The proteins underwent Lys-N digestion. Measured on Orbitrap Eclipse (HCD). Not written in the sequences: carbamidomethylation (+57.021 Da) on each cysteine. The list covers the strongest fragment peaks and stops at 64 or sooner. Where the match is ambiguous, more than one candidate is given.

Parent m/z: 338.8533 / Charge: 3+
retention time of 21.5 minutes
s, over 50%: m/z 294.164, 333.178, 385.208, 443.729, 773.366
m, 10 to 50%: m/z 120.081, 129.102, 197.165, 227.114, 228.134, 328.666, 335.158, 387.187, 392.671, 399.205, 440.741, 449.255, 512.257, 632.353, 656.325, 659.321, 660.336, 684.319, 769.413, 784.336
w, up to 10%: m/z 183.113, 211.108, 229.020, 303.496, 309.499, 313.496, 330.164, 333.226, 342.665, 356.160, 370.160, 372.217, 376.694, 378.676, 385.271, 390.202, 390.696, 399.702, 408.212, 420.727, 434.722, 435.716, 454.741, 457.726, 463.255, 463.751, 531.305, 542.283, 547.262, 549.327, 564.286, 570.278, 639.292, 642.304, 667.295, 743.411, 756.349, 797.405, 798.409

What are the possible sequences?
KLNFREHA (confident, 99%)

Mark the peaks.
ion	m/z
Imm-F	120.081
y(2)	227.114
internal LN	228.134
y(5)^2	330.164
precursor-17^3	333.178
y(3)	356.160
y(6)-17^2	378.676
y(6)^2	387.187
y(7)-18^2	434.722
y(7)^2	443.729
b(7)-17^2	454.741
b(7)^2	463.255
y(4)	512.257
internal LNFR	531.305
internal NFRE	547.262
internal FREH	570.278
y(5)-17	642.304
y(5)	659.321
y(6)-17	756.349
y(6)	773.366

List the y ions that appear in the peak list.
y2, y3, y4, y5, y6 and y7.

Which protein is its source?
Microtubule-associated protein 2 (MAP2, P11137), residues 1761 to 1768.

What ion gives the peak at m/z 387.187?
m/z 387.187 is identified as y(6)^2, representing the last 6 residues (NFREHA), charge 2+.

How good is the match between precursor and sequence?
The theoretical value, m/z 338.8542, yields a relative error of -2.5 ppm.